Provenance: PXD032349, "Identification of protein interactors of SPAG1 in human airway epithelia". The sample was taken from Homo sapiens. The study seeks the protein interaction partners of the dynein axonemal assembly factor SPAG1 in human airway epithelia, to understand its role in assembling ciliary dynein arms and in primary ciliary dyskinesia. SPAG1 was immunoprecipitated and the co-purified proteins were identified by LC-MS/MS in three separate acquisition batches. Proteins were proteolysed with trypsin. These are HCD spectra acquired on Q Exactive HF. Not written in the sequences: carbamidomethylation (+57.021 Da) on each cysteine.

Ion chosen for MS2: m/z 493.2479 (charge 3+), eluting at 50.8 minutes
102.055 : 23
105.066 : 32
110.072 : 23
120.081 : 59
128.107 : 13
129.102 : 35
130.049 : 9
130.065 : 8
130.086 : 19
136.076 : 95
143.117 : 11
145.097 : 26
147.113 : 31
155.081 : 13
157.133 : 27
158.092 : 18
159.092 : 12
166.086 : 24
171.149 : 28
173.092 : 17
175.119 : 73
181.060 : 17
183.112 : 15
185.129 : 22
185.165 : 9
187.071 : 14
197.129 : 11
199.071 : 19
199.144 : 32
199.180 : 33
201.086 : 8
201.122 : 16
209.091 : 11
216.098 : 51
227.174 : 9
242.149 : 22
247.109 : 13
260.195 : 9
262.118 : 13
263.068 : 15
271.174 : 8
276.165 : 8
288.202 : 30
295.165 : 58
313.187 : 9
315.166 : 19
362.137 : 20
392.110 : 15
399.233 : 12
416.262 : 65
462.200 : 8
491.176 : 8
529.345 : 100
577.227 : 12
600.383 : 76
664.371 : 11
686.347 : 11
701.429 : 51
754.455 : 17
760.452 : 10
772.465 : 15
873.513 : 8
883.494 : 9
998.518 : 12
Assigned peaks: 102.055: immonium E; 158.092: y1-NH3; 175.119: y1; 199.071: b2-NH3; 216.098: b2; 271.174: y2-NH3; 288.202: y2; 313.187: ALQ internal; 315.166: b3; 362.137: VM(ox)D internal; 392.110: M(ox)DE internal; 399.233: y3-NH3; 416.262: y3; 462.200: b4; 491.176: VM(ox)DE internal; 529.345: y4; 577.227: b5; 600.383: y5; 701.429: y6; 754.455: y7-H2O; 772.465: y7; 883.494: y8-H2O; 998.518: y9-H2O
Peptide candidates: {"SQVM(ox)DEATALQLR": "99%"}
PTMs: oxidation on M4 | Error: -1.6 ppm | Share of listed intensity explained: 44% | Cleavages seen: 11 of 12 | Protein match: Plectin (PLEC, Q15149) | Organism: Homo sapiens | Measured neutral mass: 1476.722 Da